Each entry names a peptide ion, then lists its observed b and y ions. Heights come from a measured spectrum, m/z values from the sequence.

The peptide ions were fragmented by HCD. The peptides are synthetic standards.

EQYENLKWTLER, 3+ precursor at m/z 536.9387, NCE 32
175.119 | 20% (y1) / 209.126 | 1% (y3++) / 258.108 | 7% (b2) / 259.650 | 2% (y4++)
304.162 | 12% (y2) / 352.690 | 2% (y5++) / 416.737 | 17% (y6++) / 417.246 | 35% (y3)
473.279 | 9% (y7++) / 518.293 | 61% (y4) / 530.301 | 33% (y8++) / 594.822 | 39% (y9++)
676.354 | 86% (y10++) / 704.373 | 100% (y5) / 740.383 | 2% (y11++) / 832.468 | 30% (y6)
945.552 | 7% (y7) / 1059.595 | 8% (y8) / 1188.637 | 1% (y9)

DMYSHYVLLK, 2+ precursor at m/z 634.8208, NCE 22
147.113 | 42% (y1) / 247.075 | 43% (b2) / 260.197 | 26% (y2) / 373.281 | 20% (y3)
386.739 | 5% (y6++) / 410.138 | 21% (b3) / 430.255 | 15% (y7++) / 472.349 | 10% (y4)
497.170 | 9% (b4) / 505.226 | 5% (b8++) / 511.787 | 100% (y8++) / 561.768 | 2% (b9++)
577.307 | 55% (y9++) / 772.472 | 25% (y6) / 797.292 | 11% (b6) / 859.504 | 53% (y7)
896.361 | 19% (b7) / 1009.445 | 34% (b8) / 1022.567 | 38% (y8) / 1122.529 | 31% (b9)

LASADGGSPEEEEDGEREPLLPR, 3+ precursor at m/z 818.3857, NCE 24
185.128 | 35% (b2) / 272.160 | 16% (b3) / 343.198 | 6% (b4) / 458.225 | 15% (b5)
515.246 | 2% (b6) / 533.804 | 7% (y9++) / 572.267 | 2% (b7) / 591.317 | 2% (y10++)
595.393 | 3% (y5) / 655.839 | 3% (y11++) / 659.299 | 7% (b8) / 720.360 | 4% (y12++)
784.881 | 4% (y13++) / 849.402 | 2% (y14++) / 897.929 | 100% (y15++) / 941.445 | 24% (y16++)
969.956 | 29% (y17++) / 998.466 | 74% (y18++) / 1055.980 | 73% (y19++) / 1066.600 | 3% (y9)
1091.493 | 24% (b21++) / 1135.014 | 53% (y21++) / 1170.533 | 8% (y22++)

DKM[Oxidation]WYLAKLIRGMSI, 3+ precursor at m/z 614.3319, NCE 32
132.102 | 26% (y1) / 219.134 | 22% (y2) / 244.129 | 35% (b2) / 370.657 | 4% (b5++)
391.165 | 8% (b3) / 459.284 | 26% (y8++) / 494.802 | 13% (y9++) / 563.297 | 16% (y5)
577.244 | 7% (b4) / 583.307 | 7% (b9++) / 632.876 | 18% (y11++) / 676.381 | 69% (y6)
717.900 | 7% (b11++) / 725.916 | 39% (y12++) / 740.307 | 20% (b5) / 789.465 | 100% (y7)
799.433 | 78% (y13++) / 811.931 | 10% (b13++) / 853.391 | 15% (b6) / 855.447 | 12% (b14++)
917.560 | 41% (y8) / 924.428 | 14% (b7) / 988.597 | 42% (y9) / 1052.523 | 6% (b8)
1101.681 | 14% (y10)

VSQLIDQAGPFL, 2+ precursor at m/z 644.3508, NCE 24
132.102 | 39% (y1) / 187.108 | 3% (b2) / 279.170 | 20% (y2) / 315.166 | 39% (b3)
376.223 | 78% (y3) / 428.250 | 100% (b4) / 433.245 | 86% (y4) / 504.282 | 53% (y5)
541.334 | 89% (b5) / 632.340 | 22% (y6) / 656.361 | 18% (b6) / 747.367 | 92% (y7)
784.420 | 16% (b7) / 860.451 | 24% (y8) / 912.479 | 39% (b9) / 973.535 | 9% (y9)
1156.600 | 17% (b11)

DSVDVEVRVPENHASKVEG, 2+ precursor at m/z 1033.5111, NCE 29
417.162 | 22% (b4) / 432.245 | 25% (y4) / 516.230 | 8% (b5) / 519.277 | 39% (y5)
590.314 | 15% (y6) / 645.273 | 6% (b6) / 711.378 | 9% (y13++) / 727.373 | 8% (y7)
738.857 | 23% (b13++) / 744.341 | 5% (b7) / 774.376 | 39% (b14++) / 817.892 | 24% (b15++)
825.434 | 35% (y15++) / 841.416 | 7% (y8) / 881.940 | 100% (b16++) / 882.947 | 21% (y16++)
900.442 | 25% (b8) / 931.474 | 82% (b17++) / 932.482 | 17% (y17++) / 975.998 | 38% (y18++)
995.995 | 65% (b18++) / 999.511 | 32% (b9) / 1067.512 | 17% (y10) / 1166.580 | 7% (y11)
1225.606 | 11% (b11) / 1339.649 | 13% (b12) / 1476.708 | 7% (b13)

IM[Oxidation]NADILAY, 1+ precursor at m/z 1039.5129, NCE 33
182.081 | 1% (y1) / 261.127 | 44% (b2) / 375.170 | 35% (b3) / 446.207 | 32% (b4)
561.234 | 100% (b5) / 674.318 | 38% (b6) / 787.402 | 8% (b7) / 858.439 | 4% (b8)

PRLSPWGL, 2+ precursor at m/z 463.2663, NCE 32
132.102 | 62% (y1) / 189.123 | 87% (y2) / 227.642 | 1% (b4++) / 254.161 | 7% (b2)
276.169 | 4% (b5++) / 367.245 | 16% (b3) / 369.208 | 4% (b6++) / 375.203 | 5% (y3)
397.719 | 13% (b7++) / 454.277 | 97% (b4) / 472.255 | 10% (y4) / 551.330 | 8% (b5)
559.287 | 2% (y5) / 737.409 | 100% (b6) / 794.431 | 78% (b7)

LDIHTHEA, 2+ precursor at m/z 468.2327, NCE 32
229.118 | 69% (b2) / 297.635 | 67% (y5++) / 354.177 | 59% (y6++) / 356.156 | 60% (y3)
359.188 | 36% (b6++) / 411.691 | 27% (y7++) / 457.204 | 70% (y4) / 479.261 | 24% (b4)
580.309 | 20% (b5) / 594.263 | 100% (y5) / 707.347 | 34% (y6) / 717.368 | 24% (b6)
822.374 | 67% (y7)

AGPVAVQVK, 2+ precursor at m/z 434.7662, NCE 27
129.066 | 3% (b2) / 147.113 | 3% (y1) / 226.119 | 5% (b3) / 246.181 | 3% (y2)
325.187 | 3% (b4) / 370.737 | 100% (y7++) / 374.240 | 3% (y3) / 396.224 | 2% (b5)
399.248 | 9% (y8++) / 473.308 | 8% (y4) / 495.293 | 1% (b6) / 544.345 | 29% (y5)
643.414 | 10% (y6) / 740.466 | 3% (y7) / 797.488 | 1% (y8)

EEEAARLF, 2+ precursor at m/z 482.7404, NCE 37
166.086 | 18% (y1) / 259.092 | 11% (b2) / 279.170 | 9% (y2) / 435.271 | 32% (y3)
506.309 | 77% (y4) / 577.346 | 100% (y5) / 686.310 | 2% (b6) / 706.388 | 77% (y6)
799.394 | 5% (b7) / 835.431 | 6% (y7)